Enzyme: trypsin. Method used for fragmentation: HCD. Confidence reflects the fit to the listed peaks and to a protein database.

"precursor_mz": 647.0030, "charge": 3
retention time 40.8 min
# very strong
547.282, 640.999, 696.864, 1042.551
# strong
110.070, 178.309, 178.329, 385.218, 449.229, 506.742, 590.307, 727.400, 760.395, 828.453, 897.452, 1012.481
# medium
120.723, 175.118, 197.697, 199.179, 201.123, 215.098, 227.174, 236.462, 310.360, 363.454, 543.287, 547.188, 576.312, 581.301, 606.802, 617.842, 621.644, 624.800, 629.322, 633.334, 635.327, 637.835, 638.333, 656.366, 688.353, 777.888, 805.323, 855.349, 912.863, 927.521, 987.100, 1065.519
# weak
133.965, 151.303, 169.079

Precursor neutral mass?
(m/z − 1.00728) × 3 = 1937.987 Da.

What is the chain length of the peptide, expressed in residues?
It contains 18 residues.

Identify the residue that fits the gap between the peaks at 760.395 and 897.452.
The distance between the peaks is 137.057, which fits the residue mass of histidine (H), 137.059.

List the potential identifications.
RLDGTLATVDHNVPTSSR [0.99]

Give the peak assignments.
Imm-H 110.070 | y1 175.118 | internal TV 201.123 | b3 385.218 | y8^2 449.229 | y9^2 506.742 | b5 543.287 | y5 547.282 | b11-H2O^2 581.301 | b11^2 590.307 | y11^2 606.802 | y6-NH3 629.322 | parent-H2O^3 640.999 | b6 656.366 | b13-NH3^2 688.353 | b13^2 696.864 | b7 727.400 | y7 760.395 | y15^2 777.888 | b8 828.453 | y8 897.452 | b9 927.521 | y9 1012.481 | b10 1042.551

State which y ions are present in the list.
y1, y5, y7, y8, y9, y11 and y15.

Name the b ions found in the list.
b3, b5, b6, b7, b8, b9, b10, b11 and b13.

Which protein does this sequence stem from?
3-isopropylmalate dehydratase (Rt10032_c09g3925, A0A511KHR3, Rhodotorula toruloides), residues 55 to 72; it is shared, with other genes numbering 2.

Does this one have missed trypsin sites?
1; cleavage was missed after R1.